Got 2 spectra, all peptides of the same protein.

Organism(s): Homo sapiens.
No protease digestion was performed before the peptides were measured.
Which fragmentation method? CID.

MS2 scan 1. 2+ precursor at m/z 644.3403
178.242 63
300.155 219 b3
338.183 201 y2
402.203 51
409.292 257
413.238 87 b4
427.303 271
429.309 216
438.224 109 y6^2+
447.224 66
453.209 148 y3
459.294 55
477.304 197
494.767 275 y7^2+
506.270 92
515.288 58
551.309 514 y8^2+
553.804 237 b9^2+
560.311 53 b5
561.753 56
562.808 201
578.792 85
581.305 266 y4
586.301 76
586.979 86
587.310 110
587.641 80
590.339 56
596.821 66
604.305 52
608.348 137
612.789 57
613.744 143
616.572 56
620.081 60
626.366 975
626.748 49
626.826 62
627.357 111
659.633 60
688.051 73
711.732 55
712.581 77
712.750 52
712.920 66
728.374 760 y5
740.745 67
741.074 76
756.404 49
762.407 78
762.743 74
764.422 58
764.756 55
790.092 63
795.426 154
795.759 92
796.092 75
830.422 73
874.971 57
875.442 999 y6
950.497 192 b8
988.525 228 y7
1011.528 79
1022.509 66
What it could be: {"GEILFFKDRY": 0.99}

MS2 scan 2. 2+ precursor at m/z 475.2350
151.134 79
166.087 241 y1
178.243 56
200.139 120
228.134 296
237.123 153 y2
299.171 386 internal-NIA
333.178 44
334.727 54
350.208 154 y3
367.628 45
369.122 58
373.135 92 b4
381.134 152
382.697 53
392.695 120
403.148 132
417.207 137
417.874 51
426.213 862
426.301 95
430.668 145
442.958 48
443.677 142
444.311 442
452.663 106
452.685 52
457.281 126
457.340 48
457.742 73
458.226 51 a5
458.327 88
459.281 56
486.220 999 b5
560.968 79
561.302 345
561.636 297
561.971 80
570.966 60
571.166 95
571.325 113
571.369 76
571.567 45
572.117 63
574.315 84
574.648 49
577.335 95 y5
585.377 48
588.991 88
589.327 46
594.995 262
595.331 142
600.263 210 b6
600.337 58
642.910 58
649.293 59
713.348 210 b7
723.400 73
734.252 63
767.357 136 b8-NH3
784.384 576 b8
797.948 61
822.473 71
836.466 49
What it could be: {"GEADINIAF": 0.99}

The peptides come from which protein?
Neutrophil collagenase (MMP8, P22894).

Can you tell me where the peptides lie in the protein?
GEADINIAF (154-162), GEILFFKDRY (293-302).

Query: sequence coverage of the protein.
19 of 467 amino acid residues (4%).